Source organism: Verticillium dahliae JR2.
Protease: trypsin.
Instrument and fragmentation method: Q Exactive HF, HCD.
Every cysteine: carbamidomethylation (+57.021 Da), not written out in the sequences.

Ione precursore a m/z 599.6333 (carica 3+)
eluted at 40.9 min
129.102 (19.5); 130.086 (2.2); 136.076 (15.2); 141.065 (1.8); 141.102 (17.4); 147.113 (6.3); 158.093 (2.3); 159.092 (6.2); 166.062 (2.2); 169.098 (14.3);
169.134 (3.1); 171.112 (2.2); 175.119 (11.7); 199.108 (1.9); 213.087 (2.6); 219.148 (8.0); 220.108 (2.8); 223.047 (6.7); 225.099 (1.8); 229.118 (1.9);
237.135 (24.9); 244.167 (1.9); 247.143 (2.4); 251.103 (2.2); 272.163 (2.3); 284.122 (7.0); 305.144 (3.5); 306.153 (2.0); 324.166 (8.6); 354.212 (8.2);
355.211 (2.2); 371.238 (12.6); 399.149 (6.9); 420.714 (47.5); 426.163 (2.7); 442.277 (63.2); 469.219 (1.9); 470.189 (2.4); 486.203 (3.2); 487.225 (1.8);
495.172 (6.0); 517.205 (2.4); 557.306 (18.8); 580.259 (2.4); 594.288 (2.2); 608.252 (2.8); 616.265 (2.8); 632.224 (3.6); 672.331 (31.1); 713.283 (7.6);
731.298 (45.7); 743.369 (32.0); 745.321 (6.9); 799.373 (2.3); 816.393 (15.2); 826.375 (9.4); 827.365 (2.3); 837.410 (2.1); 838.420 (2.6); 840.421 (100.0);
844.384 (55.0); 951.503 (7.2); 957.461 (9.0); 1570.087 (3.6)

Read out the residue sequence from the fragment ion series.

Converting the precursor at m/z 599.6333 (3+) to neutral mass gives 1795.878 Da.

With water plus a proton (19.018) as the starting point, the y ladder from the C-terminus reads:
y1 175.119: +156.101 = R
y3 371.238: +196.119 = possibly P + V (order not shown)
y4 442.277: +71.039 = A
y5 557.306: +115.029 = D
y6 672.331: +115.025 = D
y7 743.369: +71.038 = A
y8 840.421: +97.052 = P
Remainder from the last y ion to MH+: 956.46 = a gap, left open

For the b series, read from the N-terminus and start from a proton (1.007):
b2 237.135: +236.128 = possibly H + V (order not shown)
b3 324.166: +87.031 = S
b4 487.225: +163.059 = Y
b6 731.298: +244.073 = possibly D + E, or M(+15.99) + P (order not shown)
b7 844.384: +113.086 = L/I
b8 957.461: +113.077 = L/I

Reading, N- to C-terminus: [236.128]SY[244.073]LLPADDA[196.119]R (unresolved stretches are given as masses). L = Leu or Ile.

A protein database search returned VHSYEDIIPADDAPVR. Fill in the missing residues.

236.128 Da is VH, whose residues add up to 236.127.
244.073 Da is ED, whose residues add up to 244.070.
196.119 Da is PV, whose residues add up to 196.121.
Peptide mass: 1795.874 Da (calculated).

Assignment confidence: 0.99
Fragment ions: 175.119 y1, 371.238 y3, 442.277 y4, 557.306 y5, 672.331 y6, 743.369 y7, 840.421 y8, 420.714 y8 2+, 237.135 b2, 324.166 b3, 487.225 b4, 731.298 b6, 844.384 b7, 957.461 b8, 158.093 y1-NH3, 354.212 y3-NH3, 306.153 b3-H2O, 469.219 b4-H2O, 713.283 b6-H2O, 826.375 b7-H2O, 816.393 a7, 141.102 PA-CO internal, 169.098 PA internal, 225.099 HS internal, 229.118 DI internal, 251.103 SY internal, 284.122 PAD internal, 399.149 PADD internal, 470.189 PADDA internal, 495.172 SYED internal, 517.205 HSYE internal, 136.076 Imm-Y